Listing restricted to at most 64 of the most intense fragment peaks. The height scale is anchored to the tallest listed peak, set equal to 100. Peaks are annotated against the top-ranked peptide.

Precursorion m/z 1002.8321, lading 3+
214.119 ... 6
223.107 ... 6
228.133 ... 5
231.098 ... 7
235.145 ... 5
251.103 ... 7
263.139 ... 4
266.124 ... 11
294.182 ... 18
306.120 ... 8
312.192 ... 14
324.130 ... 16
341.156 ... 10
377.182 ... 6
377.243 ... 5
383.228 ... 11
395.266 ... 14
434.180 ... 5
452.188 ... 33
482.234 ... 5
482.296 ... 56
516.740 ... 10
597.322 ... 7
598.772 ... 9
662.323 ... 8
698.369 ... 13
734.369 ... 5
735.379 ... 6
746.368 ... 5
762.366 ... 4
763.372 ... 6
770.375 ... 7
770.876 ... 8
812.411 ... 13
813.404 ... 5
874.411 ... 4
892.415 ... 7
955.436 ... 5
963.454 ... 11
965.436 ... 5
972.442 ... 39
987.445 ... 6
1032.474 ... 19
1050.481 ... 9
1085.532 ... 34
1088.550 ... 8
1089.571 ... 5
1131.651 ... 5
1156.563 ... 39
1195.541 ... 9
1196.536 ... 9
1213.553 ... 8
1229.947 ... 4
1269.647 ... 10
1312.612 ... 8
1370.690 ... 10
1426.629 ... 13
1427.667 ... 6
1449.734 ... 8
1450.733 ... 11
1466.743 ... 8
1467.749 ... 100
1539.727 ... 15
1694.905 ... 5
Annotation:
- 395.266: y3
- 482.296: y4
- 597.322: y5
- 698.369: y6
- 812.411: y7
- 972.442: y8
- 1085.532: y9
- 1156.563: y10
- 1269.647: y11
- 1370.690: y12
- 1467.749: y13
- 734.369: y13(2+)
- 324.130: b3
- 452.188: b4
- 662.323: b6
- 763.372: b7
- 892.415: b8
- 963.454: b9
- 482.234: b9(2+)
- 1050.481: b10
- 1213.553: b11
- 1312.612: b12
- 1539.727: b14
- 770.375: b14(2+)
- 1449.734: y13-H2O
- 1450.733: y13-NH3
- 306.120: b3-H2O
- 434.180: b4-H2O
- 874.411: b8-H2O
- 1032.474: b10-H2O
- 516.740: b10-H2O(2+)
- 1195.541: b11-H2O
- 735.379: a7
- 214.119: internal-VN
- 223.107: internal-SY-CO
- 228.133: internal-NL
- 231.098: internal-TE
- 235.145: internal-YV-CO
- 251.103: internal-SY
- 263.139: internal-YV
- 266.124: internal-HQ
- 294.182: internal-PLT-H2O
- 312.192: internal-PLT
- 377.182: internal-YVN
- 383.228: internal-PTIA
- 770.876: b14(2+) isotope
- 1196.536: b11-H2O isotope
Proposed peptide: ADHQPLTEASYVNLPTIALC[Carbamidomethyl]NTDSPLR[Label:13C(6)15N(4)]
How sure: high
Mods: carbamidomethylation on C20 and a heavy SILAC label on R27
Formula: C123[13C]6H206N32[15N]4O44S
Mass error: -1.6 ppm
Bonds covered: 20 of 26
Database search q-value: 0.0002
Neutral mass: 3005.474 Da

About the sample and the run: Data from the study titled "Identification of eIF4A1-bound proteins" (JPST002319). The origin of the sample is Homo sapiens. Conditions of this sample: strain: HEK293; material: cells; extract: streptavidin pulldown; silac mix: light naive cells vs heavy SBP-tagged eIF4A1-expressing cells. The digest was prepared with trypsin. Which instrument? Q Exactive.